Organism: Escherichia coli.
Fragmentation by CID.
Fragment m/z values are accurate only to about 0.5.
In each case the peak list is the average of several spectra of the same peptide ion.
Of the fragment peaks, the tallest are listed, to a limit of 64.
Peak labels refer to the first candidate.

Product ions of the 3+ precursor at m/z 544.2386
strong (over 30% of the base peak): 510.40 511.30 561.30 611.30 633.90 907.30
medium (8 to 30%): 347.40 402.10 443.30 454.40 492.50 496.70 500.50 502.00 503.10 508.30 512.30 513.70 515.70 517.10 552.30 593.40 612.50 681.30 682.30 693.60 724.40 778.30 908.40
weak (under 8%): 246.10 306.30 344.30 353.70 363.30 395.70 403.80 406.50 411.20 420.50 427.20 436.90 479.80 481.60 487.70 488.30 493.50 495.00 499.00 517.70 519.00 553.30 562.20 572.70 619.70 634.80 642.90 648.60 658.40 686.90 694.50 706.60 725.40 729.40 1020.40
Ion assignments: {"y2": 246.10, "y4": 510.40, "y5": 611.30, "y5++": 306.30, "y6": 724.40, "y7++": 427.20, "b6": 778.30, "b7": 907.30, "b7++": 454.40, "b8": 1020.40, "b9++": 561.30, "b10++": 642.90, "b11++": 693.60, "y5-H2O": 593.40, "b3-NH3": 402.10, "b4-NH3": 517.10, "b9-H2O++": 552.30, "b10-H2O++": 633.90, "y4 13C": 511.30, "y6 13C": 725.40, "b7 13C": 908.40}
Rank 1: RM(+15.99)DDDEEITYTAR
Conf.: 0.99
Not ruled out: nothing close
Mods: oxidation on M2; Molecular formula: C65H103N19O28S; Monoisotopic mass: 1629.6941 Da; Intensity explained: 62%; Protein match: DNA translocase FtsK (ftsK, P46889); Protein positions: 271-283; Order not shown by the fragments: R1-E6, A12-R13